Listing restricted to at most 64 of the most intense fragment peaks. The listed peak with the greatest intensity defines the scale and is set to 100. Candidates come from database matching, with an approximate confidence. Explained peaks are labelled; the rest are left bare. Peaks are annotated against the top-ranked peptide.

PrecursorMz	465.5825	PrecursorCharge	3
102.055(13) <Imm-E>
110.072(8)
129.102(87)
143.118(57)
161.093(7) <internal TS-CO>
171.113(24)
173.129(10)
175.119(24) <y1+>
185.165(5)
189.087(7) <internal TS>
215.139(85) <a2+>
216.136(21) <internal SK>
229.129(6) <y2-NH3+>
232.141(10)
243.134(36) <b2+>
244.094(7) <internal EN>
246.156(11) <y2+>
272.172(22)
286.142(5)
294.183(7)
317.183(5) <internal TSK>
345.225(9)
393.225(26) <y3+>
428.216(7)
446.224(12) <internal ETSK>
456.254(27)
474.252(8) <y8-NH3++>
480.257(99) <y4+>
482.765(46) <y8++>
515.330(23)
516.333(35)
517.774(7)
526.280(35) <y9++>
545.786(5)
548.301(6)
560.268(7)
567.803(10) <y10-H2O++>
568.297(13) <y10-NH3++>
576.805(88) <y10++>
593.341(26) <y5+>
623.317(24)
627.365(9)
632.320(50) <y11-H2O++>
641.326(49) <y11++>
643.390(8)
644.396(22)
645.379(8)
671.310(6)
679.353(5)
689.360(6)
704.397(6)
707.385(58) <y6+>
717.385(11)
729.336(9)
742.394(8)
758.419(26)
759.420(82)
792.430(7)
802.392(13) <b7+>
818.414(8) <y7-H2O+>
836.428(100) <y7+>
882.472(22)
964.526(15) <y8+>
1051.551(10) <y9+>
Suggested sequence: LETSKENISFAR [99%]
Chemical formula: C60H99N17O21
Theoretical neutral mass: 1393.7201 Da
Intensity explained: 59%
Backbone bonds with an ion: 11 of 11
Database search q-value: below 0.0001
From protein: Chaperone protein HtpG (Celly_0492, F0R9Z8)
Residues: 472-483
Observed mass: 1393.726 Da
Probable co-eluting peptide: AVDQGLIGR, 2+, precursor 464.76. Ions: b2+ 171.113, y2+ 232.141, b3+ 286.142, y3+ 345.225, y5+ 515.330, y6+ 643.390, y7+ 758.419

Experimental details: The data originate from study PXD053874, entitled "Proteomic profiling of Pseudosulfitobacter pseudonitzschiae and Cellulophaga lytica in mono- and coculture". The study's record names Cellulophaga lytica and Pseudosulfitobacter pseudonitzschiae. The sample: material: cells from agar colonies; medium: RMAR agar (1.2% agar). Proteins were cut into peptides with trypsin. The measurements used Orbitrap Exploris 480 as the mass spectrometer and HCD for fragmentation.